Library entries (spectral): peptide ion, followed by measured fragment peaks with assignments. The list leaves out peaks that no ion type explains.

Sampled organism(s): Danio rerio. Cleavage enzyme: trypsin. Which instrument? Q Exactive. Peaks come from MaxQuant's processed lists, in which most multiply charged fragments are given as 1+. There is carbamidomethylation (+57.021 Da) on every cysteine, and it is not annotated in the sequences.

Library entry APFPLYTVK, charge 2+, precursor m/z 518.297
120.081|59% imm(F)
129.102|21% y(1)-H2O
130.086|15% y(1)-NH3
136.076|22% imm(Y)
141.102|47% a(2)
147.113|27% y(1)
169.097|47% b(2)
173.128|5% TV-CO internal
183.149|7% PL-CO internal
201.123|14% TV internal
211.144|9% PL internal
217.133|35% PF-CO internal
245.129|15% PF internal
316.165|5% b(3)
347.229|11% y(3)
374.207|6% PLY internal
475.253|7% PLYT internal
510.292|10% y(4)
623.373|4% y(5)
720.429|100% y(6)
867.496|28% y(7)
964.553|6% y(8)
Confidence: confident